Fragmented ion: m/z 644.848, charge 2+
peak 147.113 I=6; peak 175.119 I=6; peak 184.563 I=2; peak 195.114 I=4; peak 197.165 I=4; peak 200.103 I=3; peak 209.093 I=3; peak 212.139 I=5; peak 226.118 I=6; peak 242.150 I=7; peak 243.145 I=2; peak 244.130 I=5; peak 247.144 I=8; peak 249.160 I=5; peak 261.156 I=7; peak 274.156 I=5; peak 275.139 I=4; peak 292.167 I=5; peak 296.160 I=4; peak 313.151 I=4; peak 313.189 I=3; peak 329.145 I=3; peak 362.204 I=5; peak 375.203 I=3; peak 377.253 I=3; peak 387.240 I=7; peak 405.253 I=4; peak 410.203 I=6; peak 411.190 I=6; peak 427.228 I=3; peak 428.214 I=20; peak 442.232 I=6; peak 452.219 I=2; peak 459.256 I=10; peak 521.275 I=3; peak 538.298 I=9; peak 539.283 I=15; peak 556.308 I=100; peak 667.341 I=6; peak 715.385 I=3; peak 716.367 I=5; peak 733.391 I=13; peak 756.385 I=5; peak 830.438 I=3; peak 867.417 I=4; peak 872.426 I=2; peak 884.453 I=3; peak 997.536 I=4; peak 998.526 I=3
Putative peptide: KYIQAEPPTNK
Certainty: very high
Monoisotopic mass: 1287.6823 Da; Bond coverage: 8 of 10; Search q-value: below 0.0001; Protein match: SWI/SNF complex subunit SMARCC2 (SMARCC2, Q8TAQ2); Organism: Homo sapiens; Precursor neutral mass: 1287.681 Da; Residues whose order the peaks leave open: K1-Y2, A5-E6
Matched peaks: 147.113 y1 | 195.114 internal PP | 200.103 internal QA | 242.150 internal IQ | 243.145 y2-H2O | 244.130 y2-NH3 | 261.156 y2 | 274.156 b2-H2O | 275.139 b2-NH3 | 292.167 b2 | 296.160 internal PPT | 313.151 internal PTN | 313.189 internal IQA | 329.145 internal QAE | 362.204 y3 | 377.253 a3 | 387.240 b3-H2O | 405.253 b3 | 410.203 internal PPTN | 442.232 y4-NH3 | 459.256 y4 | 538.298 y5-H2O | 539.283 y5-NH3 | 556.308 y5 | 667.341 y6-H2O | 715.385 b6-H2O | 716.367 b6-NH3 | 733.391 b6 | 756.385 y7 | 830.438 b7 | 867.417 y8-NH3 | 884.453 y8 | 997.536 y9

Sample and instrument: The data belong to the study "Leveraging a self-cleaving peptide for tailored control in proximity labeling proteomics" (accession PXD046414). Organism of origin: Homo sapiens. The proteins underwent trypsin digestion. Spectra were acquired on Q Exactive HF. Charge deconvolution was applied to those fragments whose charge was readable.